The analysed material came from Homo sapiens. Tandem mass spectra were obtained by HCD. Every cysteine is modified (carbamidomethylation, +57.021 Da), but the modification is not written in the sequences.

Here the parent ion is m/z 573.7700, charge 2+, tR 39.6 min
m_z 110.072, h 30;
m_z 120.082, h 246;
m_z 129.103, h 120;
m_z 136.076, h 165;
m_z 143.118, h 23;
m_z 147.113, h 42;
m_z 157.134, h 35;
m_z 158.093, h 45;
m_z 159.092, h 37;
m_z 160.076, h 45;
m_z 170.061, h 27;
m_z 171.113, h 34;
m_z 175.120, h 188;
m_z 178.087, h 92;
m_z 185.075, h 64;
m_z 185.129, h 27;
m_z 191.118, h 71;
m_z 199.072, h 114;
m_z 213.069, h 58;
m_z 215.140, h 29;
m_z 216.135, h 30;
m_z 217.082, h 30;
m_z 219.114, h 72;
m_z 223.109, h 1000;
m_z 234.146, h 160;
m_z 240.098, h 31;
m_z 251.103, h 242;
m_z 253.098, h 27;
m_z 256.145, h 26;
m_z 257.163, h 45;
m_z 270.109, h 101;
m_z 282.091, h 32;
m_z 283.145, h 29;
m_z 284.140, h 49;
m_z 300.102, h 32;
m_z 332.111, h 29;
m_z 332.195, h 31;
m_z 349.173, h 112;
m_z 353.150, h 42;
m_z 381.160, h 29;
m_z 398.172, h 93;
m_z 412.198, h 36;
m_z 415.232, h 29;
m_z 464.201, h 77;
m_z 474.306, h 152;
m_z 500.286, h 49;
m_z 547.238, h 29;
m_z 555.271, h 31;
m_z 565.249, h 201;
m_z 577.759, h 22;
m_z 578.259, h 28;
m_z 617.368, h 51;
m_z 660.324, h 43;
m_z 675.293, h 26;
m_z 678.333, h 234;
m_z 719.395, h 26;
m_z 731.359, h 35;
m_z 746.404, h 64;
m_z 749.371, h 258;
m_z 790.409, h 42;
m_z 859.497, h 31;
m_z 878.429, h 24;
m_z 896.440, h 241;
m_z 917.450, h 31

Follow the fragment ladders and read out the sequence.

A neutral mass of 1145.525 Da follows from the precursor at m/z 573.7700 with charge 2+.

y series from the C-terminal end, starting value H2O + H+ (19.018):
y1 147.113: +128.095 = K
y2 234.146: +87.033 = S
y3 349.173: +115.027 = D
y4 464.201: +115.028 = D
y5 565.249: +101.048 = T
y6 678.333: +113.084 = L/I
y7 749.371: +71.038 = A
y8 896.440: +147.069 = F
From the last y ion to the intact peptide (MH+): 250.09 = possibly S + Y

b ions in order from the N-terminus, measured from a proton (1.007):
b2 251.103: +250.096 = possibly S + Y
b3 398.172: +147.069 = F

Result: {250.096}FALTDDSK, incomplete where a mass is shown. Read L as L or I.

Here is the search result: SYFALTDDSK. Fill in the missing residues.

SY weighs 250.095, for the gap of 250.096.
Total: 1145.524 Da calculated, 1145.525 Da from the precursor.

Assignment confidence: 99%
Matched peaks:
- 120.082: immonium F
- 129.103: y(1)-H2O
- 136.076: immonium Y
- 147.113: y(1)
- 157.134: int. AL-CO
- 185.129: int. AL
- 191.118: int. FA-CO
- 199.072: int. TD-H2O
- 215.140: int. LT
- 216.135: y(2)-H2O
- 217.082: int. TD
- 219.114: int. FA
- 223.109: a(2)
- 234.146: y(2)
- 251.103: b(2)
- 332.111: int. TDD
- 349.173: y(3)
- 398.172: b(3)
- 464.201: y(4)
- 547.238: y(5)-H2O
- 565.249: y(5)
- 660.324: y(6)-H2O
- 678.333: y(6)
- 731.359: y(7)-H2O
- 749.371: y(7)
- 878.429: y(8)-H2O
- 896.440: y(8)